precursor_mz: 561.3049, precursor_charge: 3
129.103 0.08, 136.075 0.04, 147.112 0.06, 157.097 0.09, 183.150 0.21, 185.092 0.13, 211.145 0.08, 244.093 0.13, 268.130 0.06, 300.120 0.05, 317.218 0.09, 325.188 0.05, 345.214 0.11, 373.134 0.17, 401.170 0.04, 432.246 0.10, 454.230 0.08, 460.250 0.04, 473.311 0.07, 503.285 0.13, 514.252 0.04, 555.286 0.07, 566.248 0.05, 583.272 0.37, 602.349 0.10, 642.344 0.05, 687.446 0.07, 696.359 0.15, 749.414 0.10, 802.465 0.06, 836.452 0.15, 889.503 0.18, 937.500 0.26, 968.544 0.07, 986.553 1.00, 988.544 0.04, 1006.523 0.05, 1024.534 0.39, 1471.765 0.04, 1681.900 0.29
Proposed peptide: PINEEIPSDTIKPTK, near certain
Mods: none
Elemental formula: C74H124N18O26
Monoisotopic mass: 1680.8934 Da
Mass error: -0.3 ppm
Share of listed intensity explained: 70%
Cleavages seen: 11 of 14
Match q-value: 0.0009
Residues the ladder does not order: P1-I2, T10-I11, P13-T14
Labelled peaks:
129.103 0.08 y1-H2O, 136.075 0.04 n/a, 147.112 0.06 y1, 157.097 0.09 int(PS-CO), 183.150 0.21 a2, 185.092 0.13 int(PS), 211.145 0.08 b2, 244.093 0.13 int(NE), 268.130 0.06 n/a, 300.120 0.05 int(PSD), 317.218 0.09 n/a, 325.188 0.05 b3, 345.214 0.11 y3, 373.134 0.17 int(NEE), 401.170 0.04 int(PSDT), 432.246 0.10 n/a, 454.230 0.08 b4, 460.250 0.04 n/a, 473.311 0.07 y4, 503.285 0.13 n/a, 514.252 0.04 int(PSDTI), 555.286 0.07 n/a, 566.248 0.05 b5-NH3, 583.272 0.37 b5, 602.349 0.10 n/a, 642.344 0.05 int(PSDTIK), 687.446 0.07 y6, 696.359 0.15 b6, 749.414 0.10 n/a, 802.465 0.06 y7, 836.452 0.15 n/a, 889.503 0.18 y8, 937.500 0.26 n/a, 968.544 0.07 y9-H2O, 986.553 1.00 y9, 988.544 0.04 n/a, 1006.523 0.05 n/a, 1024.534 0.39 n/a, 1471.765 0.04 y13, 1681.900 0.29 precursor

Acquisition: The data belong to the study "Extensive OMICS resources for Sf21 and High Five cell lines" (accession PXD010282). Species in the dataset: Spodoptera frugiperda and Trichoplusia ni. Protease used: trypsin. Note that fragments of known charge are reported as if singly charged.